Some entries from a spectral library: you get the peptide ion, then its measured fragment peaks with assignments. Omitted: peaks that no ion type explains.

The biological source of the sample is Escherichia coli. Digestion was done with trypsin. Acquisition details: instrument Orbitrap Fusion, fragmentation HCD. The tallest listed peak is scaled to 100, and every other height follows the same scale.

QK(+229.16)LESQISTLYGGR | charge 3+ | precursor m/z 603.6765
pk 158.0920 8 [y1-NH3]
pk 175.1185 16 [y1]
pk 215.1386 6 [int TL]
pk 216.0972 12 [int SQ]
pk 234.6628 12 [b2-H2O 2+]
pk 243.1337 9 [int LE]
pk 243.6683 10 [b2 2+]
pk 272.1346 8 [y3-NH3]
pk 284.1599 12 [int IST-H2O]
pk 289.1613 15 [y3]
pk 291.2050 8 [b3-H2O 2+]
pk 300.2101 19 [b3 2+]
pk 302.1703 5 [int IST]
pk 355.7262 9 [b4-H2O 2+]
pk 435.1976 11 [y4-NH3]
pk 452.2241 29 [y4]
pk 463.2720 6 [b6-H2O 2+]
pk 469.3023 23 [b2-NH3]
pk 565.3074 20 [y5]
pk 582.3867 22 [b3-NH3]
pk 599.4133 14 [b3]
pk 666.3558 23 [y6]
pk 711.4291 13 [b4-NH3]
pk 728.4565 17 [b4]
pk 753.3876 100 [y7]
pk 797.4779 8 [b5-H2O]
pk 815.4879 10 [b5]
pk 866.4708 39 [y8]
pk 926.5219 6 [b6-NH3]
pk 943.5479 7 [b6]
pk 977.5054 6 [y9-NH3]
pk 994.5302 6 [y9]
pk 995.5326 6 [y9 isotope]
pk 1081.5604 25 [y10]
Reliability: 99%

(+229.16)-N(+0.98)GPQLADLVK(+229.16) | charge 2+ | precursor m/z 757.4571
pk 226.1181 3 [int PQ]
pk 345.2030 100 [b1]
pk 376.2817 31 [y1]
pk 402.2245 6 [b2]
pk 475.3502 10 [y2]
pk 588.4341 23 [y3]
pk 627.3359 9 [b4]
pk 703.4611 11 [y4]
pk 712.4261 3 [a5]
pk 740.4207 7 [b5]
pk 748.4510 10 [prec-H2O 2+]
pk 774.4979 12 [y5]
pk 811.4570 5 [b6]
pk 887.5814 6 [y6]
pk 926.4837 21 [b7]
pk 1011.5815 8 [a8]
pk 1039.5684 8 [b8]
pk 1112.6929 4 [y8]
pk 1138.6360 7 [b9]
pk 1151.7041 3 [y9-H2O]
pk 1169.7137 49 [y9]
Reliability: 99%

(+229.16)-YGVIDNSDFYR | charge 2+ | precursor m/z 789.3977
pk 120.0806 19 [imm(F)]
pk 136.0755 33 [imm(Y)]
pk 158.0921 12 [y1-NH3]
pk 175.1187 58 [y1]
pk 202.0819 6 [int NS]
pk 230.0769 6 [int DN]
pk 283.1437 11 [int FY-CO]
pk 311.1384 6 [int FY]
pk 317.1088 5 [int DNS]
pk 321.1553 25 [y2-NH3]
pk 338.1819 9 [y2]
pk 365.2444 27 [a1]
pk 393.2393 32 [b1]
pk 432.1358 5 [int DNSD]
pk 450.2608 37 [b2]
pk 468.2238 8 [y3-NH3]
pk 485.2500 100 [y3]
pk 521.3343 23 [a3]
pk 549.3291 55 [b3]
pk 662.4128 31 [b4]
pk 687.3089 7 [y5]
pk 777.4393 58 [b5]
pk 780.3907 10 [prec-H2O 2+]
pk 784.3250 11 [y6-NH3]
pk 801.3511 85 [y6]
pk 891.4812 13 [b6]
pk 916.3782 13 [y7]
pk 978.5136 5 [b7]
pk 1029.4608 19 [y8]
pk 1076.5146 7 [b8-NH3]
pk 1093.5396 72 [b8]
pk 1128.5281 8 [y9]
pk 1185.5500 47 [y10]
pk 1212.6111 7 [a9]
pk 1240.6090 15 [b9]
Reliability: 99%